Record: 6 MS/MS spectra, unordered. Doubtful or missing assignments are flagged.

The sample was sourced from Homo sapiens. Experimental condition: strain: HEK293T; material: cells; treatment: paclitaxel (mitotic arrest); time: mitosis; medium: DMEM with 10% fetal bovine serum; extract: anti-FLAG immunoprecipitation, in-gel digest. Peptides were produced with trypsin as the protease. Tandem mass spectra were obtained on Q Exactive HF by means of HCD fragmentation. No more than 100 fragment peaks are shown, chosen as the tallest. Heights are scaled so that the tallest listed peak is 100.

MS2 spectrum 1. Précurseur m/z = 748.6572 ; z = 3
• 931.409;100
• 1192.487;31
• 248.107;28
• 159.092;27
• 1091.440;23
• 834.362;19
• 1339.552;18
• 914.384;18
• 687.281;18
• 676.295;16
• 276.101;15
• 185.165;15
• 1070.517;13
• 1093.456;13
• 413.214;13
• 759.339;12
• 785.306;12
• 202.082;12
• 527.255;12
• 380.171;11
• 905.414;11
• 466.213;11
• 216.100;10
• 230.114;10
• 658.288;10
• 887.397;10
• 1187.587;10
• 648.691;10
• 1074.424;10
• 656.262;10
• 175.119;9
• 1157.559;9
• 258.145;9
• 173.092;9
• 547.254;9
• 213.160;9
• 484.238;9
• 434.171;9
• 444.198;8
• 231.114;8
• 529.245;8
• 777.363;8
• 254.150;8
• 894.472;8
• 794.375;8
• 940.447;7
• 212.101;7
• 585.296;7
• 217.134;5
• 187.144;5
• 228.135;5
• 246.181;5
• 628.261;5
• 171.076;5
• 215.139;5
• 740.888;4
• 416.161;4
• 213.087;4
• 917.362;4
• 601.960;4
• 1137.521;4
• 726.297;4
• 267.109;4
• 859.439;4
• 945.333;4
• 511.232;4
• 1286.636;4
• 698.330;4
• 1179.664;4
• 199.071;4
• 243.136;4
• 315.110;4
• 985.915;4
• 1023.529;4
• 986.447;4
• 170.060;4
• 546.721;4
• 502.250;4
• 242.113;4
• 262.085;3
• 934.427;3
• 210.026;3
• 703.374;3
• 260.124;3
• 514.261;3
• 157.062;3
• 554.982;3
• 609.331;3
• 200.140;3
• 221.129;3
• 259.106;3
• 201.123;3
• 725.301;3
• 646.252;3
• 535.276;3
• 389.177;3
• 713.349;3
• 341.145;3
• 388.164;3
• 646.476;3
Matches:
- [Carbamyl]-MTGTLETQFTC[Carbamidomethyl]PFC[Carbamidomethyl]NHEK - very likely
Matched intensity: 56%
Residues whose order the peaks leave open: M1-T2, G3-T4, T7-Q8, H16-K18
Peak assignments: 187.14 int. TL-CO, 212.10 int. TQ-H2O, 215.14 int. TL, 230.11 int. TQ, 242.11 int. TGT-H2O, 243.14 int. LE, 248.11 a2, 258.15 y2-H2O, 260.12 int. TGT, 262.09 int. TC[Carbamidomethyl], 267.11 int. HE, 276.10 b2, 315.11 b3-H2O, 413.21 y3, 416.16 b4-H2O, 434.17 b4, 466.21 y7²⁺, 527.26 y4, 529.25 b5-H2O, 547.25 b5, 656.26 int. PFC[Carbamidomethyl]NH, 658.29 b6-H2O, 676.30 b6, 687.28 y5, 725.30 y11-H2O²⁺, 759.34 b7-H2O, 785.31 int. PFC[Carbamidomethyl]NHE, 834.36 y6, 887.40 b8-H2O, 905.41 b8, 914.38 y7-NH3, 931.41 y7, 1074.42 y8-NH3, 1091.44 y8, 1192.49 y9, 1339.55 y10

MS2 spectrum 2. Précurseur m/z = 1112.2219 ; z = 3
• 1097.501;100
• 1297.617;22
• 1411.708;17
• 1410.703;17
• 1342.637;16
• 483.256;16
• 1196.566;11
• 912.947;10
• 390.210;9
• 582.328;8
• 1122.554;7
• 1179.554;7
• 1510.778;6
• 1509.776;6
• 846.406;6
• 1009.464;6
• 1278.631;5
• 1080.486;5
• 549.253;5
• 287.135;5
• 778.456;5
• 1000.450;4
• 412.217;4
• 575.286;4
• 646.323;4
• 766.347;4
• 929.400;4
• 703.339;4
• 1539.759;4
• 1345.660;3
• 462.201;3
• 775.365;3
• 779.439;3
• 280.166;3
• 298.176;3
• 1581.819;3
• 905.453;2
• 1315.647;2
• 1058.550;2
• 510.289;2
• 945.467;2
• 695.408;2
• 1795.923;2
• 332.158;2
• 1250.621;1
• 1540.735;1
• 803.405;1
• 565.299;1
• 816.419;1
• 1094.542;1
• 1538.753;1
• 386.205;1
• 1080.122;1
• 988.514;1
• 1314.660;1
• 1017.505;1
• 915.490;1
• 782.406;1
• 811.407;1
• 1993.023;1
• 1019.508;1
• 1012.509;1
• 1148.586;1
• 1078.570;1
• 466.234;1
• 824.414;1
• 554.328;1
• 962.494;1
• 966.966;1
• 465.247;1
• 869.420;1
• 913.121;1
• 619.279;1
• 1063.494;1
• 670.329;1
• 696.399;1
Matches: none found

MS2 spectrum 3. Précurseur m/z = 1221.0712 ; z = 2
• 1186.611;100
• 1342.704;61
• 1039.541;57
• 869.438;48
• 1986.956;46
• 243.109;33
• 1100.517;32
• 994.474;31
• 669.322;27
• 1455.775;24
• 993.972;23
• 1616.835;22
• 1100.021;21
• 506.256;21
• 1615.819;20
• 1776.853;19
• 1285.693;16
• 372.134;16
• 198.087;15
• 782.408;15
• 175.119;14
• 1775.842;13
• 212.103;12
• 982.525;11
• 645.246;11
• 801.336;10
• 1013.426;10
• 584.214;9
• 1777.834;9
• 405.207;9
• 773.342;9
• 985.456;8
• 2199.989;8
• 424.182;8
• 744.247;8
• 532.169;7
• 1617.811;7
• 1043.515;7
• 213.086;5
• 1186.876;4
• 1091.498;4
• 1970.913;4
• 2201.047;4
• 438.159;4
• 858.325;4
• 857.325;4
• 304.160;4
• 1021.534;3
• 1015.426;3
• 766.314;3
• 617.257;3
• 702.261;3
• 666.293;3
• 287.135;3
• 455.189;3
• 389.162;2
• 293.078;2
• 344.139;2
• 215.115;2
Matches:
- [Carbamidomethyl]-ANPDPNC[Carbamidomethyl]C[Carbamidomethyl]LGVFGLSLYTTER - toss-up
Peak assignments: 175.12 y1, 212.10 int. NP, 213.09 int. PD, 215.12 a2, 243.11 b2, 287.14 y2-NH3, 304.16 y2, 372.13 int. PNC[Carbamidomethyl], 405.21 y3, 424.18 int. NPDP, 438.16 b4-NH3, 455.19 b4, 506.26 y4, 584.21 int. PDPNC[Carbamidomethyl], 645.25 int. PNC[Carbamidomethyl]C[Carbamidomethyl]L, 666.29 b6, 669.32 y5, 744.25 int. PDPNC[Carbamidomethyl]C[Carbamidomethyl], 782.41 y6, 869.44 y7, 982.53 y8, 985.46 y17-NH3²⁺, 993.97 y17²⁺, 994.47 y17²⁺ M+1, 1021.53 y9-H2O, 1039.54 y9, 1091.50 y19-NH3²⁺, 1100.02 y19²⁺, 1100.52 y19²⁺ M+1, 1186.61 y10, 1285.69 y11, 1342.70 y12, 1455.78 y13, 1615.82 y14, 1616.84 y14 M+1, 1775.84 y15, 1776.85 y15 M+1, 1986.96 y17

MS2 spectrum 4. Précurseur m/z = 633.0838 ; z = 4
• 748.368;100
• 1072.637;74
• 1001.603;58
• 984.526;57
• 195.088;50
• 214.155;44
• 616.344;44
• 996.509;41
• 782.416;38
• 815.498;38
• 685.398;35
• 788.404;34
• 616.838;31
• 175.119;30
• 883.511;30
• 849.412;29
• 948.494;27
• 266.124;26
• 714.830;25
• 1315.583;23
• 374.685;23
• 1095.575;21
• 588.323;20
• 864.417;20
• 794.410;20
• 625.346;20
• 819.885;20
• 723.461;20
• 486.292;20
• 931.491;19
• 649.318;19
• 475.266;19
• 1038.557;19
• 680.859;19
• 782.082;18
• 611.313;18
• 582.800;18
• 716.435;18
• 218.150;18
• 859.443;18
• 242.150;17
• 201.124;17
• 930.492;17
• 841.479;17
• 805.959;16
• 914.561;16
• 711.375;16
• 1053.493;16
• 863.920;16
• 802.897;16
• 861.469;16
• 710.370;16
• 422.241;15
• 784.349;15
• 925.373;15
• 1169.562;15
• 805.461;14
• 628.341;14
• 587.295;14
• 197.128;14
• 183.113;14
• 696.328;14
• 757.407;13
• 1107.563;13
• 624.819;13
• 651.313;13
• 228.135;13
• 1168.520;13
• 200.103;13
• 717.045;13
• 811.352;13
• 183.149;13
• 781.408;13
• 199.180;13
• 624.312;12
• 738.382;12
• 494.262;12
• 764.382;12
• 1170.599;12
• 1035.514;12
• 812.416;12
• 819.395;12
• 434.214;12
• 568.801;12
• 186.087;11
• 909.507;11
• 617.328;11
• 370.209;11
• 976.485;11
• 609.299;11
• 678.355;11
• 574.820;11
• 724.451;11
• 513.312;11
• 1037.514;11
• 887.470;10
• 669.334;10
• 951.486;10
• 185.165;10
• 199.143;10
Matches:
- [Carbamidomethyl]-KLQSNPSLEGVSHVIVDEVHER - long shot
- K[Carbamidomethyl]LQSNPSLEGVSHVIVDEVHER - long shot
Peak assignments, assuming the first: 175.12 y1, 611.31 b5-NH3, 628.34 b5, 651.31 y5-H2O, 669.33 y5, 738.38 y13²⁺, 784.35 y6, 794.41 b7-H2O, 802.90 y14²⁺, 812.42 b7, 859.44 y15²⁺, 951.49 y17²⁺, 996.51 y8, 1037.51 b9-NH3, 1095.58 y9

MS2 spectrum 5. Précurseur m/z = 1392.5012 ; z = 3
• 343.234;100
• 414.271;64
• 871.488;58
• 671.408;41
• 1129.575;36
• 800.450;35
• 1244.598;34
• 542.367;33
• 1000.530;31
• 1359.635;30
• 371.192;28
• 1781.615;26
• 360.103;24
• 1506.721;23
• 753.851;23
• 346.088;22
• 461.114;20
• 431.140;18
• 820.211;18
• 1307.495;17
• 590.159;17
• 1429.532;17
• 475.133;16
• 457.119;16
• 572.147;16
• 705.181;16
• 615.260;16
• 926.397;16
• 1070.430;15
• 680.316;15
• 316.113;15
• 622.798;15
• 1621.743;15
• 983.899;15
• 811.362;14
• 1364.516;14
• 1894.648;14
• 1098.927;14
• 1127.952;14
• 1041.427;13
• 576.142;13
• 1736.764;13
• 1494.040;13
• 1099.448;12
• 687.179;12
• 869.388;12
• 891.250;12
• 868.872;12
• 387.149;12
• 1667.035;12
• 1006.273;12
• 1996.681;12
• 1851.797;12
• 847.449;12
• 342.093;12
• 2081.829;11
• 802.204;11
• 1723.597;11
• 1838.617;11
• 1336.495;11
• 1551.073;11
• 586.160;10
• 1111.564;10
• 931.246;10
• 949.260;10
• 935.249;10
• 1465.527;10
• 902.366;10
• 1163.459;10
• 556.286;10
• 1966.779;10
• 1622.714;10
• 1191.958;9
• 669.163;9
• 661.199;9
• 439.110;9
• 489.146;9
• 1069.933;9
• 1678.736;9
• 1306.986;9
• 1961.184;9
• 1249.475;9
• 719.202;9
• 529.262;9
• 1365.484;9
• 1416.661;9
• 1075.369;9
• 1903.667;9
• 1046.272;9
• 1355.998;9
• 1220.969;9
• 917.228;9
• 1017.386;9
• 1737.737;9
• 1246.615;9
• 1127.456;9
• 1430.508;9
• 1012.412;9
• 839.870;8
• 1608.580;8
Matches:
- LAADEDDDDDDEEDDD[Carbamidomethyl]EDDDDDDFDDEEAEEKAPVK - long shot
- LAADEDDDDDDEEDDDE[Carbamidomethyl]DDDDDDFDDEEAEEKAPVK - long shot
- LAADEDDDDDDEEDD[Carbamidomethyl]DEDDDDDDFDDEEAEEKAPVK - long shot
- LAADEDDDDDDEEDDDED[Carbamidomethyl]DDDDDFDDEEAEEKAPVK - long shot
Peak assignments, assuming the first: 316.11 int. ADE, 342.09 int. DED-H2O, 343.23 y3, 346.09 int. DDD, 360.10 int. DED, 371.19 b4, 387.15 int. AADE, 414.27 y4, 431.14 int. ADED, 461.11 int. DDDD, 475.13 int. DEDD, 489.15 int. DDEE, 542.37 y5, 556.29 y10-H2O²⁺, 615.26 b6, 622.80 y11²⁺, 671.41 y6, 680.32 y12²⁺, 753.85 y13²⁺, 800.45 y7, 811.36 y14²⁺, 868.87 y15²⁺, 871.49 y8, 926.40 y16²⁺, 983.90 y17²⁺, 1000.53 y9, 1041.43 y18²⁺, 1075.37 b10, 1098.93 y19²⁺, 1111.56 y10-H2O, 1129.58 y10, 1163.46 y20²⁺, 1244.60 y11, 1249.48 y21²⁺, 1306.99 y22²⁺, 1307.50 y22²⁺ M+1, 1356.00 y23-NH3²⁺, 1359.64 y12, 1364.52 y23²⁺, 1506.72 y13, 1551.07 y26²⁺, 1608.58 y27²⁺, 1621.74 y14, 1723.60 y29²⁺, 1736.76 y15, 1838.62 y31²⁺, 1851.80 y16, 1894.65 y32-NH3²⁺, 1966.78 y17, 2081.83 y18

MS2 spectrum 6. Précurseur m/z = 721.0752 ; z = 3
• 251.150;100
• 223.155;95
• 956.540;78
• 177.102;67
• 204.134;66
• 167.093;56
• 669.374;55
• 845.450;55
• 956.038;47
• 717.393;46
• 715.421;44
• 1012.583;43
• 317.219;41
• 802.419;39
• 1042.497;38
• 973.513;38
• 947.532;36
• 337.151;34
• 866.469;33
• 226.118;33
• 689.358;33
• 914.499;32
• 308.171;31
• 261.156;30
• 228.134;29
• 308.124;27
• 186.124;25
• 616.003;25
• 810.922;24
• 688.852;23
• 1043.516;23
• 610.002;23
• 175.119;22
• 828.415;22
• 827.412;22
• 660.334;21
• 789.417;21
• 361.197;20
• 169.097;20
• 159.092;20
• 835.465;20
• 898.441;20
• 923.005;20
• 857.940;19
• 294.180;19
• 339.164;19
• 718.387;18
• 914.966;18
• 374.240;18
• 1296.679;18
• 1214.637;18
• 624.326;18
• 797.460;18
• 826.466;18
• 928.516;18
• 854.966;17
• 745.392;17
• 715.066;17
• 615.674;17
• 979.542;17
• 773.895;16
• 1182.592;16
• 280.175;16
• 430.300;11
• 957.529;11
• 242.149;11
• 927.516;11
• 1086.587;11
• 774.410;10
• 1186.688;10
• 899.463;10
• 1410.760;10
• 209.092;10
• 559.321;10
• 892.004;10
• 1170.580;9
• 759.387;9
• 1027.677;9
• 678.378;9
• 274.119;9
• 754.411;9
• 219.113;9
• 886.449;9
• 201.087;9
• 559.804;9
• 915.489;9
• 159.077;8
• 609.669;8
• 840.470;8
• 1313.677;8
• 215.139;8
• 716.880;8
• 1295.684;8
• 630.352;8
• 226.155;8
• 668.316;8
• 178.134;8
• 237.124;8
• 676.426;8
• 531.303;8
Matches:
- HLQLAIRND[Carbamidomethyl]EELNKLLGK - toss-up
- HLQLAIRNDE[Carbamidomethyl]ELNKLLGK - long shot
Peak assignments, assuming the first: 186.12 y2-H2O, 204.13 y2, 223.16 a2, 251.15 b2, 317.22 y3, 361.20 b3-H2O, 430.30 y4, 559.80 b9²⁺, 624.33 b10²⁺, 676.43 b6, 688.85 b11²⁺, 689.36 b11²⁺ M+1, 715.07 p-H2O³⁺, 745.39 b12²⁺, 802.42 b13²⁺, 826.47 y14-H2O²⁺, 835.47 y14²⁺, 857.94 b14-NH3²⁺, 866.47 b14²⁺, 892.00 y15²⁺, 914.50 b15-NH3²⁺, 923.01 b15²⁺, 947.53 y16-NH3²⁺, 956.04 y16²⁺, 956.54 y16²⁺ M+1, 979.54 b16²⁺, 1012.58 y17²⁺